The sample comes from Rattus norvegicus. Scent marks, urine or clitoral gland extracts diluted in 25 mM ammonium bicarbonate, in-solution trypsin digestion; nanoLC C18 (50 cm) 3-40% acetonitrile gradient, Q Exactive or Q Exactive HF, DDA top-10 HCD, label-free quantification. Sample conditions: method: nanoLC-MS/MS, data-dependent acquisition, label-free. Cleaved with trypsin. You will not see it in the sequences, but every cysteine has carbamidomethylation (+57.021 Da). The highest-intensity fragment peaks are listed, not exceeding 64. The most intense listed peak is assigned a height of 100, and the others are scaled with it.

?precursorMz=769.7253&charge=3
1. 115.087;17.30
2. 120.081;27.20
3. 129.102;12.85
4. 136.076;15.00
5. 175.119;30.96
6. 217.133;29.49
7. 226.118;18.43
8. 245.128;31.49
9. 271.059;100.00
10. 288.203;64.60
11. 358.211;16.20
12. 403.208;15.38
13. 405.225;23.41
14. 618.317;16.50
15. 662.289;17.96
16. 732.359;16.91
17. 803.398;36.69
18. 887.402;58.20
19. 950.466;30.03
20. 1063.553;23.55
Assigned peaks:
y1: 175.12
y2: 288.20
y5: 618.32
y6: 732.36
y7: 803.40
y8: 950.47
y9: 1063.55
b7: 662.29
b9: 887.40
int PF-CO: 217.13
int PQ: 226.12
int PF: 245.13
int PFL: 358.21
immonium F: 120.08
Top hit: KSCAASGPQPFLLFANSQDIR
Estimated probability: 90%
Alternative assignments: -
Molecular formula: C101H159N29O31S | Calculated monoisotopic mass: 2306.1478 Da | Error: +2.7 ppm | Bond coverage: 9 of 20 | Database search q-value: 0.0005 | Source protein: Pro-epidermal growth factor (Egf, A0A1W2Q6M4) | Protein's organism: Rattus norvegicus | Neutral mass: 2306.154 Da | Order not shown by the fragments: K1-G7, P8-Q9, P10-L12, S17-D19